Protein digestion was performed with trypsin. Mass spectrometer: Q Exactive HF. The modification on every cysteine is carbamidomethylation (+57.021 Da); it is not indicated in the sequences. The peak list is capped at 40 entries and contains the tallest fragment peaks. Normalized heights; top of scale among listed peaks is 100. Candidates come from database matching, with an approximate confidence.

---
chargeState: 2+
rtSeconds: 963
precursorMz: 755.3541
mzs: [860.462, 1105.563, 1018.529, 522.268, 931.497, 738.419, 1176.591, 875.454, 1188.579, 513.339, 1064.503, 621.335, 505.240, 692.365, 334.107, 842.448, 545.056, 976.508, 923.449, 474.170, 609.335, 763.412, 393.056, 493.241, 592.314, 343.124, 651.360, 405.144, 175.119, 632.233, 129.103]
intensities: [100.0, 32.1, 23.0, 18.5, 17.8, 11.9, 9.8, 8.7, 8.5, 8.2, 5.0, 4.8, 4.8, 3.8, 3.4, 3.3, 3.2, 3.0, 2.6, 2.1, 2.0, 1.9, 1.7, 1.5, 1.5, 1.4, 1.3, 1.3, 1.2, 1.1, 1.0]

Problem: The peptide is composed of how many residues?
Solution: 15 residues long.

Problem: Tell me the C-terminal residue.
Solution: R, arginine.

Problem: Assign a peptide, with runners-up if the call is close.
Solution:
  SDMASSAPAAVPYSR (0.99)

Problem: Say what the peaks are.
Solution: 860.462: y8, 1105.563: y11, 1018.529: y10, 522.268: y4, 931.497: y9, 1176.591: y12, 621.335: y5, 505.240: y4-NH3, 334.107: b3, 842.448: y8-H2O, 474.170: b5-H2O, 763.412: y7, 405.144: b4, 175.119: y1, 632.233: b7-H2O

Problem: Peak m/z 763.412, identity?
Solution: m/z 763.412, ion y7, the last 7 residues (AAVPYSR), charge 1+.

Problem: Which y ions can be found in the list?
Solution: y1, y4, y5, y7, y8, y9, y10, y11 and y12.

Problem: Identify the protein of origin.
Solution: Uncharacterized protein (PPAR00522_LOCUS13082, A0A7S0V162, Polytomella parva), residues 126 to 140.

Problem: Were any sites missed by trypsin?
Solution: Missed sites: 0.